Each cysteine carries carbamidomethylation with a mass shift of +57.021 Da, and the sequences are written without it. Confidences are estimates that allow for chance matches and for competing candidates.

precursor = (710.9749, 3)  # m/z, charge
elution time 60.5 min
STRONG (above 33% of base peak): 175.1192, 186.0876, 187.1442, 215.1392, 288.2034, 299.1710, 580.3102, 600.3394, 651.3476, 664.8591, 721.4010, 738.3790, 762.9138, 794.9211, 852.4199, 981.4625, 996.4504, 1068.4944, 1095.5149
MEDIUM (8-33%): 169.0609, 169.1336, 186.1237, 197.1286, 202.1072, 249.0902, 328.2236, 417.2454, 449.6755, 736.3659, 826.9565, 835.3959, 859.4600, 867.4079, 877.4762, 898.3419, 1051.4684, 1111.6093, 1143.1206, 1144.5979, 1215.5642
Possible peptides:
1) M[Oxidation]TFNSM[Oxidation]ATFSENSAYELR (confidence 0.99)
Elemental formula: C90H135N23O33S2
Monoisotopic mass: 2129.9034 Da
Precursor mass error: -0.3 ppm
Intensity explained: 38%
Backbone bonds with an ion: 11 of 17
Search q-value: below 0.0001
Protein: Asn/thr-rich large protein family protein (Esi_0024_0055, D8LJ44)
Residues the ladder does not order: M1-T2, F3-T8
Fragment assignments: 852.4199: y7 | 1068.4944: y9 | 738.3790: y6 | 580.3102: y4 | 651.3476: y5 | 288.2034: y2 | 175.1192: y1 | 981.4625: y8 | 1215.5642: y10 | 249.0902: b2 | 1051.4684: y9-NH3 | 417.2454: y3 | 898.3419: b8-H2O | 835.3959: y7-NH3
Probably co-isolated: TLIVEMTQAAM[Oxidation]AK (2+, m/z 711.87): 215.1392: b2 | 328.2236: b3 | 736.3659: y7 | 867.4079: y8 | 996.4504: y9 | 1095.5149: y10

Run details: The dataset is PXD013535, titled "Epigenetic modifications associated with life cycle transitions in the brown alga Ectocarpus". The biological material was derived from Ectocarpus siliculosus. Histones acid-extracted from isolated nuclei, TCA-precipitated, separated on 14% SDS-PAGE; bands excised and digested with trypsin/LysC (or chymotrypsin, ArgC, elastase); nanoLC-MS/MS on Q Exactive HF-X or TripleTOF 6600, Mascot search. Recorded for this sample: strain: Ec32; material: histones from isolated nuclei; extract: acid-extracted histones, SDS-PAGE gel band, protease digest. Enzyme used for proteolysis: trypsin. Precursors were fragmented using HCD; instrument: Q Exactive HF-X.